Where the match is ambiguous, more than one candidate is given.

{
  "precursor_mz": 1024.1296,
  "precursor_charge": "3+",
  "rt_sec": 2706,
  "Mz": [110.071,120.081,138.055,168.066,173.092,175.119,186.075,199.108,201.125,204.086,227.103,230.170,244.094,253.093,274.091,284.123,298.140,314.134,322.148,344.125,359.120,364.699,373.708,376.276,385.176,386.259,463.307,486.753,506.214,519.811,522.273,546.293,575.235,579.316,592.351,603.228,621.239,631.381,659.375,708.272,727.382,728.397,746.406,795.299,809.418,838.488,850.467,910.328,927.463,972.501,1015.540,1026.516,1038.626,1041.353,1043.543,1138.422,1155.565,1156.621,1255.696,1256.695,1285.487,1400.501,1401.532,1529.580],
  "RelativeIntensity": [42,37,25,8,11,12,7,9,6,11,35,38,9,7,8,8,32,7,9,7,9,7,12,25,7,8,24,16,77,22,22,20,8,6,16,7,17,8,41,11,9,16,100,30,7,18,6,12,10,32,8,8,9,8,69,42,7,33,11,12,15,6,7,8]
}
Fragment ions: 175.119 = y_1 +R | 506.214 = y_4 +GNC[+57.0215] | 621.239 = y_5 +N[+0.9840] | 708.272 = y_6 +S | 795.299 = y_7 +S | 910.328 = y_8 +D | 1138.422 = y_10 +PM | 1285.487 = y_11 +F | 1400.501 = y_12 +D | 386.259 = b_2 +[+229.1629]-GV | 546.293 = b_3 +C[+57.0215] | 659.375 = b_4 +I | 746.406 = b_5 +S | 972.501 = b_7 +PE | 1043.543 = b_8 +A | 1156.621 = b_9 +I | 1255.696 = b_10 +V | 728.397 = b_5-H2O | 631.381 = a_4 | 1015.540 = a_8 | 173.092 = internal-TA | 199.108 = internal-PE-CO | 227.103 = internal-PE | 244.094 = internal-ADG | 298.140 = internal-PEA | 314.134 = internal-SPE | 344.125 = internal-PMD | 359.120 = internal-DGAD | 120.081 = imm. F | 230.170 = tag ion | 1256.695 = b_10 isotope
Proposed sequence: [+229.1629]-GVC[+57.0215]ISPEAIVTADGADFPMDSSN[+0.9840]GNC[+57.0215]R - 0.99
Elemental formula: C123[13C]4H201N34[15N]O47S3
Calculated mass: 3069.3681 Da
Mass error: -0.4 ppm
Intensity explained: 66%
Bonds covered: 17 of 26
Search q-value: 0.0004
Protein match: Secreted frizzled-related protein 3 (FRZB, Q92765)
Position in protein: 145-171
Protein's organism: Homo sapiens
Measured neutral mass: 3069.367 Da
Residues the ladder does not order: G1-V2, P6-E7, T11-A15, P18-M19, G24-C26

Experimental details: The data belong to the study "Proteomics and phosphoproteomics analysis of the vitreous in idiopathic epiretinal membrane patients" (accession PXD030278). Species of origin: Homo sapiens. Vitreous lysed with protease and phosphatase inhibitors, acetone-precipitated, trypsin-digested, TMT-labelled, high-pH RP fractionated into 9 fractions, IMAC phosphopeptide enrichment; nanoLC-MS/MS on Orbitrap Exploris 480 with FAIMS, DDA HCD. The digesting enzyme was trypsin. Mass spectrometer Orbitrap Exploris 480, fragmentation HCD.